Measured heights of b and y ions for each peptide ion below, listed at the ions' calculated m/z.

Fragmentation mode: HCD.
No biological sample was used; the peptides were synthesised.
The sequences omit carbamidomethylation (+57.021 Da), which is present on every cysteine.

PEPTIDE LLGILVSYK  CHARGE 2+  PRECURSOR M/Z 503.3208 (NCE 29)
147.1128 13 y1
227.1754 36 b2
284.1969 14 b3
397.2082 6 y3
397.2809 4 b4
446.7787 3 y8^2
496.2766 12 y4
609.3607 22 y5
722.4447 6 y6
779.4662 100 y7
892.5502 14 y8

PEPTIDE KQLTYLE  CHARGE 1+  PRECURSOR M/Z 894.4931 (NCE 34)
148.0604 10 y1
257.1608 53 b2
261.1445 41 y2
370.2449 100 b3
424.2078 14 y3
471.2926 54 b4
525.2555 9 y4
634.3559 71 b5
747.4399 44 b6

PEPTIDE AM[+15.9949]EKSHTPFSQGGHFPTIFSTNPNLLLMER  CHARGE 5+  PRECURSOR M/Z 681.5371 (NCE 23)
175.1190 6 y1
219.0798 2 b2
274.6467 3 y4^2
304.1616 7 y2
331.1887 5 y5^2
350.6578 1 b6^2
387.7307 2 y6^2
401.1816 12 b7^2
435.2020 37 y3
493.2786 100 y8^2
504.5614 4 b14^3
523.2422 2 b9^2
548.2861 85 y4
550.3000 12 y9^2
553.5842 9 b15^3
566.7582 1 b10^2
619.6177 8 b17^3
630.7875 1 b11^2
644.3399 5 y11^2
657.3124 22 b18^3
661.3702 69 y5
677.3558 7 y17^3
706.3351 22 b19^3
735.3458 12 b20^3
756.3384 3 b14^2
769.0284 4 b21^3
774.4542 20 y6
801.3560 33 b7
807.0427 22 b22^3
829.8726 7 b15^2
873.4664 2 y15^2
877.4080 7 b24^3
878.3990 5 b16^2
888.4971 6 y7
915.1026 3 b25^3
928.9229 3 b17^2
985.5499 20 y8
1058.9991 6 b19^2
1099.5929 1 y9
1102.5151 2 b20^2
1153.0389 2 b21^2
1210.0604 4 b22^2

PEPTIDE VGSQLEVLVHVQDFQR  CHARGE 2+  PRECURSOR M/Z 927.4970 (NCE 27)
175.1190 22 y1
372.1878 10 b4
450.2459 23 y3
565.2729 6 y4
614.3144 18 b6
685.3647 6 y11^2
693.3315 21 y5
713.3828 22 b7
792.3999 37 y6
826.4669 18 b8
849.4521 9 y14^2
877.9628 8 y15^2
929.4588 100 y7
1028.5272 54 y8
1062.5942 19 b10
1141.6113 61 y9
1161.6626 9 b11
1240.6797 43 y10
1369.7223 38 y11
1404.7482 18 b13
1482.8064 14 y12